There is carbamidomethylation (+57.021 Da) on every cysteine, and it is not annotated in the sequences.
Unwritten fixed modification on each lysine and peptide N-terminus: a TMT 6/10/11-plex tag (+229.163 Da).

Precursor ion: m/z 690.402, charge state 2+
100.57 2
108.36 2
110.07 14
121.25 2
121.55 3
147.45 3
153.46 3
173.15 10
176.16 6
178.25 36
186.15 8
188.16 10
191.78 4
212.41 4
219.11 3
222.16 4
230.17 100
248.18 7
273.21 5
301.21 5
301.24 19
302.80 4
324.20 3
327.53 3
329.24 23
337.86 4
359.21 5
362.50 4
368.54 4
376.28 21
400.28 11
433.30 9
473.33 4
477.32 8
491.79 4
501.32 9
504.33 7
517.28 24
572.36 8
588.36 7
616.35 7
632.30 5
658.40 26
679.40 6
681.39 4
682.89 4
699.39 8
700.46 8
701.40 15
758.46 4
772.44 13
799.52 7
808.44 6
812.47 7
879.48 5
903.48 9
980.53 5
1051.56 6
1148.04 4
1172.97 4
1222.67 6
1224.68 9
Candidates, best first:
1) VATAEAMTK - almost certain
PTMs: only the fixed ones
Chemical formula: C54[13C]8H108N12[15N]2O18S
Theoretical neutral mass: 1378.7896 Da
Intensity explained: 51%
Bond coverage: 8 of 8
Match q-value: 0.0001
From protein: BLOC-2 complex member HPS5 (HPS5, Q9UPZ3)
Position in protein: 615-623
Observed mass: 1378.789 Da
Assignments: 230.17 -> whole tag, 301.24 -> a1, 329.24 -> b1, 376.28 -> y1, 400.28 -> b2, 473.33 -> a3, 477.32 -> y2, 501.32 -> b3, 517.28 -> y8-H2O++, 572.36 -> b4, 679.40 -> y4, 681.39 -> p-H2O++, 701.40 -> b5, 772.44 -> b6, 808.44 -> y5, 879.48 -> y6, 903.48 -> b7, 980.53 -> y7, 1051.56 -> y8

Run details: This sample is of Homo sapiens origin. The sample: material: secretome (cell culture supernatant). The digestion used trypsin. Spectrometer: Q Exactive.